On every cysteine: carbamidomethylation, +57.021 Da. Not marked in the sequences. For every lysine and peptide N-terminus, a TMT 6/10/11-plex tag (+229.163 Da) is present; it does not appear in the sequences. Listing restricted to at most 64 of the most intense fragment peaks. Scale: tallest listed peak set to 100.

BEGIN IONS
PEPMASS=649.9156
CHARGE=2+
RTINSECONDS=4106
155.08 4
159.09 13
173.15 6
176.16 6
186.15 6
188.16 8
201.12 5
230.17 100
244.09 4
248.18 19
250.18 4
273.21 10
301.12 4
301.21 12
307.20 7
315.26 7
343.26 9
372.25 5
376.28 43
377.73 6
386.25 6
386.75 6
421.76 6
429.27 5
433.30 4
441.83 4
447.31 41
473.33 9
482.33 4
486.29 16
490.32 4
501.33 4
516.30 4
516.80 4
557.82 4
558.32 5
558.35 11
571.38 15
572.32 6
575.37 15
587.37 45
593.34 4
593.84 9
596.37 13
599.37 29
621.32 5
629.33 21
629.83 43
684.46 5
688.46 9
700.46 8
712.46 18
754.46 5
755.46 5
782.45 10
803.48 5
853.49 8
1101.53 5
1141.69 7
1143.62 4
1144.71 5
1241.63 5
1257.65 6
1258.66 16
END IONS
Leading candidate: AAGGLLPGGK
Estimated confidence: very high, 99%
Modified residues: only the fixed ones
Molecular formula: C53[13C]8H105N13[15N]2O15
Monoisotopic mass: 1297.8124 Da
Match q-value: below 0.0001
From protein: Striatin-interacting protein 1 (Strip1, Q8C079)
Taxon: Mus musculus
Observed mass: 1297.817 Da
Order not fixed by the main ion series: none
Annotation: 230.17 = cleaved tag; 273.21 = a1; 301.21 = b1; 372.25 = b2; 376.28 = y1; 429.27 = b3; 433.30 = y2; 486.29 = b4; 490.32 = y3; 571.38 = a5; 587.37 = y4; 599.37 = b5; 684.46 = a6; 700.46 = y5; 712.46 = b6
Likely co-fragmented peptide: LRNWASGQDLQAK/3 at m/z 649.04, with 447.31 = y2; 575.37 = y3; 688.46 = y4; 803.48 = y5; 1257.65 = b9

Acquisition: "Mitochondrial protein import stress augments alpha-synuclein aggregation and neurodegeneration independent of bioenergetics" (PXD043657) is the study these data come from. Source organism: Mus musculus. Digestion protease: trypsin. Acquisition was done on Orbitrap Fusion Lumos.